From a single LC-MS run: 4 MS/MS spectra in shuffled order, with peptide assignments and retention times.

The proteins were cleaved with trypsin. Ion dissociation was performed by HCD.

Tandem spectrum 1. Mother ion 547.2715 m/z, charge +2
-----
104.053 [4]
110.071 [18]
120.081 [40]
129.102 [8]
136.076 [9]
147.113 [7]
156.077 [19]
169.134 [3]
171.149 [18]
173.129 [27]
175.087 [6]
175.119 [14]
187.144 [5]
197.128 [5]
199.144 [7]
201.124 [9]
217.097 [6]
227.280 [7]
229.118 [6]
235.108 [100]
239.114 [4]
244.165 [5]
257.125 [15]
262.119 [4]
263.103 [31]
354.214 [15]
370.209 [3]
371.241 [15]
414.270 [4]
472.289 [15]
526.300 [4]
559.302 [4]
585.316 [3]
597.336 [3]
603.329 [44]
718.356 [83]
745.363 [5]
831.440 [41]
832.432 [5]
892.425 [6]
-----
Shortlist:
#1 DFIDMTPVR: 99%
Identified fragments: y1 175.119, y3 371.241, y4 472.289, y5 603.329, y6 718.356, y7 831.440, b2 263.103, y3-NH3 354.214, y5-H2O 585.316, a2 235.108, PV-CO internal 169.134, PV internal 197.128, ID-CO internal 201.124, ID internal 229.118, imm M 104.053, imm F 120.081
RT: 46.3 min

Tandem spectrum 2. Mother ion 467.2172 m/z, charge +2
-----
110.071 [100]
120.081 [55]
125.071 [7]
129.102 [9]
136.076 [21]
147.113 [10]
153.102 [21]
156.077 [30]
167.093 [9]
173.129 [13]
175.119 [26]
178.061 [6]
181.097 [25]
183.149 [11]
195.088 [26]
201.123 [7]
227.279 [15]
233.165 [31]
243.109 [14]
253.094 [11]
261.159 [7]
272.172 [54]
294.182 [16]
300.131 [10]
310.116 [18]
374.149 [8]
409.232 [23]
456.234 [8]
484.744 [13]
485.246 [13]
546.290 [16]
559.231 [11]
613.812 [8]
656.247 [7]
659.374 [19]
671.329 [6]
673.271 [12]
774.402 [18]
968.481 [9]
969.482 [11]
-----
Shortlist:
#1 LFNGQMSH: 99%
Identified fragments: y1 156.077, y2 243.109, y3 374.149, y5 559.231, y6 673.271, b2 261.159, y6-NH3 656.247, a2 233.165, NGQ internal 300.131, imm H 110.071, imm F 120.081
RT: 15.8 min

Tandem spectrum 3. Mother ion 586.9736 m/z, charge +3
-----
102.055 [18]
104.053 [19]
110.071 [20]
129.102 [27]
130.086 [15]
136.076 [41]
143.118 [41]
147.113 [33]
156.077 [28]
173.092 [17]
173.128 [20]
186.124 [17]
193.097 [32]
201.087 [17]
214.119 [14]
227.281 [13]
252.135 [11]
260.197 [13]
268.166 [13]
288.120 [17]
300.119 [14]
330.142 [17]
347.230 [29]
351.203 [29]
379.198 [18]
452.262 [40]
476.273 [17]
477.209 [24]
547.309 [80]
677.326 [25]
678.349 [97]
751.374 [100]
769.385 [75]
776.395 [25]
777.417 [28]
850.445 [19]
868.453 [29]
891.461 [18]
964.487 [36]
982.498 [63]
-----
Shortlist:
#1 EAIRPSDVNVMAESLK: 99%
Identified fragments: y1 147.113, y2 260.197, y3 347.230, y4 476.273, y5 547.309, y6 678.349, y7 777.417, y8 891.461, b2 201.087, b7 769.385, b8 868.453, b9 982.498, y1-H2O 129.102, y1-NH3 130.086, b4-H2O 452.262, b7-H2O 751.374, b8-H2O 850.445, b9-H2O 964.487, a1 102.055, a2 173.092, VN-CO internal 186.124, VN internal 214.119, AES internal 288.120, PSD internal 300.119, imm M 104.053
RT: 39.0 min

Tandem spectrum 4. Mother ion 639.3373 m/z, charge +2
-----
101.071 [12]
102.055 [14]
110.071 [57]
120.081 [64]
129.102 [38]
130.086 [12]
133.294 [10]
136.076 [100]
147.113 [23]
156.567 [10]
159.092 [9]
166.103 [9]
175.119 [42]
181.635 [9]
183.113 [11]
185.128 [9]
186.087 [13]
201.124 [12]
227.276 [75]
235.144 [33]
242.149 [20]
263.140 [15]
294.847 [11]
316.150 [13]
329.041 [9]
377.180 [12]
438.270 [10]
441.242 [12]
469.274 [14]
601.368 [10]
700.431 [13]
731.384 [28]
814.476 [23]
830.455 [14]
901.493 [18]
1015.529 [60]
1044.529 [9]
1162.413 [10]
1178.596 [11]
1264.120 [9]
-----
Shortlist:
#1 VYNAVQEWLR: 99%
Identified fragments: y1 175.119, y5 731.384, y6 830.455, y7 901.493, y8 1015.529, y9 1178.596, b2 263.140, b3 377.180, a2 235.144, imm Q 101.071, imm E 102.055, imm Y 136.076, imm W 159.092
RT: 46.9 min